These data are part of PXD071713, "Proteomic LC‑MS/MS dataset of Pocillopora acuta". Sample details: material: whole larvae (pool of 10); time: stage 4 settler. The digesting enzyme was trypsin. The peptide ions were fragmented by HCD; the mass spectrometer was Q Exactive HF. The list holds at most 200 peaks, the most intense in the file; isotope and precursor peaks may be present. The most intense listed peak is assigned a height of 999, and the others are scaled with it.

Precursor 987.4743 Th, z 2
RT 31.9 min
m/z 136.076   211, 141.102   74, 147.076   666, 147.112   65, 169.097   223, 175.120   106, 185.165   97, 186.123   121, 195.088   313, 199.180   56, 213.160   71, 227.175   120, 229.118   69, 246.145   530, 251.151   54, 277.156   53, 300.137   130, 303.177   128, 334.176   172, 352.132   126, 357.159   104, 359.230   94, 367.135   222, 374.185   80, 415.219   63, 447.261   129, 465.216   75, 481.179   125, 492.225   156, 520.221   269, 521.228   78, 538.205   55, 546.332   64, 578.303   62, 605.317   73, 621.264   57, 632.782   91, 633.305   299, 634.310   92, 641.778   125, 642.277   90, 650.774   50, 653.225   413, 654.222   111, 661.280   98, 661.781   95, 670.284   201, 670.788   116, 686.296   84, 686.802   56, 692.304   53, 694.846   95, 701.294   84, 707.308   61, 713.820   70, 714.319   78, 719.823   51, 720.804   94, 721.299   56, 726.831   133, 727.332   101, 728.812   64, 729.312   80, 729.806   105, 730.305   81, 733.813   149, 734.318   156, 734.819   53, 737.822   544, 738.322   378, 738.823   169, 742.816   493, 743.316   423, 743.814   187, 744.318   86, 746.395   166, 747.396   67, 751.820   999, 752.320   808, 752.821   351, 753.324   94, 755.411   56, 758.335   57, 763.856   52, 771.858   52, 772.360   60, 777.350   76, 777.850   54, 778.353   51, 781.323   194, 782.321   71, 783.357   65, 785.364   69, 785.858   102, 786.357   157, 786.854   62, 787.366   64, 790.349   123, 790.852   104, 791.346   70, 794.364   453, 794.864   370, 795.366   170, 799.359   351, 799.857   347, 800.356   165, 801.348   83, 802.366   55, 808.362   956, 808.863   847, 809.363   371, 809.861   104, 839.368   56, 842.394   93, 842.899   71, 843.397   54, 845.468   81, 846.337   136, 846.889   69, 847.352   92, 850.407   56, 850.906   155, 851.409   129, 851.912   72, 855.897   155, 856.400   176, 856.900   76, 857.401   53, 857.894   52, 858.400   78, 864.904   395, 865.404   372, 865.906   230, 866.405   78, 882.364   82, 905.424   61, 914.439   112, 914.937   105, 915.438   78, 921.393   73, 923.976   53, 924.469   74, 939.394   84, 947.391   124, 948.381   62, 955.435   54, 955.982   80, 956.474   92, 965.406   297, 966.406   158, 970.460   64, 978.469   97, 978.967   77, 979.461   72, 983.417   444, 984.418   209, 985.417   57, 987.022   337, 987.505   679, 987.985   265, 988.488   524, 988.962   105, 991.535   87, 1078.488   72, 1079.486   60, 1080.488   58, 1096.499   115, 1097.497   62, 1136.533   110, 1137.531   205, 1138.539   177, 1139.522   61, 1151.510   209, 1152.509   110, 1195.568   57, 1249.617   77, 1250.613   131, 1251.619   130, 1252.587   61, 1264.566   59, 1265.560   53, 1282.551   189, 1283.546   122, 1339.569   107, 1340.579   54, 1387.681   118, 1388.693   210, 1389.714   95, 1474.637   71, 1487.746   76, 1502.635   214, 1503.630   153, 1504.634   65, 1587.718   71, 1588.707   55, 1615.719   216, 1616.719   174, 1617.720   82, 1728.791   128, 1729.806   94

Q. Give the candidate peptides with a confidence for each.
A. HGGDNGDKTTPAMGYILVQ, 99%

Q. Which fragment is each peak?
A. 136.076 is imm Y; 141.102 is int. PA-CO; 147.076 is y1; 169.097 is int. PA; 185.165 is int. LV-CO; 195.088 is b2; 199.180 is int. IL-CO; 213.160 is int. LV; 227.175 is int. IL; 229.118 is y2-NH3; 246.145 is y2; 277.156 is int. YI; 300.137 is int. PAM; 334.176 is int. GYI; 352.132 is int. MGY; 357.159 is int. PAMG; 359.230 is y3; 367.135 is b4; 447.261 is int. GYIL; 465.216 is int. MGYI; 481.179 is b5; 520.221 is int. PAMGY; 521.228 is int. PAMGY M+1; 538.205 is b6; 633.305 is int. PAMGYI; 634.310 is int. PAMGYI M+1; 641.778 is b13++; 642.277 is b13++ M+1; 653.225 is b7; 654.222 is b7 M+1; 661.280 is b14-H2O++; 661.781 is b14-H2O++ M+1; 670.284 is b14++; 670.788 is b14++ M+1; 742.816 is b15-H2O++; 743.316 is b15-H2O++ M+1; 743.814 is b15-H2O++ M+2; 744.318 is b15-H2O++ M+3; 751.820 is b15++; 752.320 is b15++ M+1; 752.821 is b15++ M+2; 753.324 is a8; 781.323 is b8; 782.321 is b8 M+1; 799.359 is b16-H2O++; 799.857 is b16-H2O++ M+1; 800.356 is b16-H2O++ M+2; 808.362 is b16++; 808.863 is b16++ M+1; 809.363 is b16++ M+2; 809.861 is b16++ M+3; 855.897 is b17-H2O++; 856.400 is b17-H2O++ M+1; 856.900 is b17-H2O++ M+2; 857.401 is b17-H2O++ M+3; 864.904 is b17++; 865.404 is b17++ M+1; 865.906 is b17++ M+2; 866.405 is b17++ M+3; 882.364 is b9; 914.439 is b18++; 914.937 is b18++ M+1; 915.438 is b18++ M+2; 965.406 is b10-H2O; 966.406 is b10-H2O M+1; 978.469 is p-H2O++; 978.967 is p-H2O++ M+1; 979.461 is p-H2O++ M+2; 983.417 is b10; 984.418 is b10 M+1; 985.417 is b10 M+2; 991.535 is y9; 1151.510 is b12; 1152.509 is b12 M+1; 1282.551 is b13; 1283.546 is b13 M+1; 1339.569 is b14; 1340.579 is b14 M+1; 1474.637 is a15; 1502.635 is b15; 1503.630 is b15 M+1; 1504.634 is b15 M+2; 1587.718 is a16; 1588.707 is a16 M+1; 1615.719 is b16; 1616.719 is b16 M+1; 1617.720 is b16 M+2; 1728.791 is b17; 1729.806 is b17 M+1